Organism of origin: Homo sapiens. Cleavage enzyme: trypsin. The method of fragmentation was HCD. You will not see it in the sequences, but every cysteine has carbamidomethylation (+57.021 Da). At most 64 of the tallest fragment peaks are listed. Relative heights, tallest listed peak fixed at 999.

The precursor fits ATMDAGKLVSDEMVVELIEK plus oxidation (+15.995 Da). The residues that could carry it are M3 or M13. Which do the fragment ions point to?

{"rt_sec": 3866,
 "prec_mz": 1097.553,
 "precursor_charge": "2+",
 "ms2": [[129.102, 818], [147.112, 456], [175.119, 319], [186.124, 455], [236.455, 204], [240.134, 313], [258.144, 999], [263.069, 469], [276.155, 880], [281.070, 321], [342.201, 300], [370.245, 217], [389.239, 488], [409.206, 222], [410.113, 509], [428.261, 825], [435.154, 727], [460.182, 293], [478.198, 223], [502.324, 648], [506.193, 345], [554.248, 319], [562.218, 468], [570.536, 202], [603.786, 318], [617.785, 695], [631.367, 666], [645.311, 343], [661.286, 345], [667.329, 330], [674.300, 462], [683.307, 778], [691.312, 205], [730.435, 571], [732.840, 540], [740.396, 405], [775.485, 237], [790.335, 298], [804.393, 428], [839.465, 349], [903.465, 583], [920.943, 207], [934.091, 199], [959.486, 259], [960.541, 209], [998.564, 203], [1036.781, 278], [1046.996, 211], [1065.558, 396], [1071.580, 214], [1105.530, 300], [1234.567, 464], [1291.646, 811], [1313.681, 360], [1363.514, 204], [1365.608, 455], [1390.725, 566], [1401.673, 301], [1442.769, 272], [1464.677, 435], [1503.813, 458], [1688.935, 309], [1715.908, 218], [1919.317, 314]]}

Ion evidence (b4 at 435.154, b12^2+ at 617.785 and y11 at 1291.646) fits M3, not M13. M3 is the site: ATM[+15.9949]DAGKLVSDEMVVELIEK.

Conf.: 99%
Peaks accounted for: y1 (147.112), y2 (276.155), y3 (389.239), y4 (502.324), y5 (631.367), y6 (730.435), y8 (960.541), y11 (1291.646), y12 (1390.725), y13 (1503.813), y15 (1688.935), b4 (435.154), b5 (506.193), b7 (691.312), b8 (804.393), b9 (903.465), b11 (1105.530), b12 (1234.567), b12^2+ (617.785), b13 (1365.608), b13^2+ (683.307), b14 (1464.677), b14^2+ (732.840), y1-H2O (129.102), y2-H2O (258.144), y9-H2O (1071.580), b8-CH4SO (740.396), b9-CH4SO (839.465), b13-H2O^2+ (674.300), a5 (478.198), prec-CH4SO^2+ (1065.558), internal GK (186.124), internal M[+15.9949]D (263.069), internal VEL (342.201), internal AGKL (370.245)